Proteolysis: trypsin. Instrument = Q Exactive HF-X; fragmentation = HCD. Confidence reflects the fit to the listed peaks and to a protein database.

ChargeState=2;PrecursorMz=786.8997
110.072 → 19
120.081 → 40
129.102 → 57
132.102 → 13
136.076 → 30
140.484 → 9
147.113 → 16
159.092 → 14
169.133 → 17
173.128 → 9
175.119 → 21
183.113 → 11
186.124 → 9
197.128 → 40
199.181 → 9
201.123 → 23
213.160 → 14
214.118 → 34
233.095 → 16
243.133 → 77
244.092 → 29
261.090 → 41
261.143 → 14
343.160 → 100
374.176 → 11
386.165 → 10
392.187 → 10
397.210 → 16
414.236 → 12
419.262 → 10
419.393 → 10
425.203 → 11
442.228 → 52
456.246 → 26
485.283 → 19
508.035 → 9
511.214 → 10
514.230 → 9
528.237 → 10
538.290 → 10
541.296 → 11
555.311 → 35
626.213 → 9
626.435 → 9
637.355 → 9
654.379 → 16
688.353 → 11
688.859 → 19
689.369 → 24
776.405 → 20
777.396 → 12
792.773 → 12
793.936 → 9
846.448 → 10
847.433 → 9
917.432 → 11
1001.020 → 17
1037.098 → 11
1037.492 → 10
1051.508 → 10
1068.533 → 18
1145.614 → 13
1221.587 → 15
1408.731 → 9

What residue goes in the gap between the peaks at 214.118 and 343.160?
Observed 129.042, residue mass 129.043, matched to glutamate (E).

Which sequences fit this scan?
* VNEVIVGNDQLMEI (98%)

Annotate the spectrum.
y_1 at 132.102, a_2 at 186.124, b_2 at 214.118, y_2-H2O at 243.133, y_2 at 261.143, b_3 at 343.160, y_3-H2O at 374.176, internal VGND at 386.165, y_3 at 392.187, a_4 at 414.236, b_4-NH3 at 425.203, b_4 at 442.228, internal NEVI at 456.246, b_5-NH3 at 538.290, b_5 at 555.311, b_6-NH3 at 637.355, b_6 at 654.379, b_10-NH3 at 1051.508, b_10 at 1068.533

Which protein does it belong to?
Translation initiation factor eIF2B subunit gamma (EIF2B3, Q9NR50), residues 439 to 452.

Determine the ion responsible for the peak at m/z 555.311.
The identity of the m/z 555.311 peak is b_5: the first 5 residues (VNEVI), charge 1+.

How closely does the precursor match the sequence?
Against the calculated m/z of 786.9005, the error is -1.1 ppm.

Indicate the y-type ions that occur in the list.
y1, y2 and y3.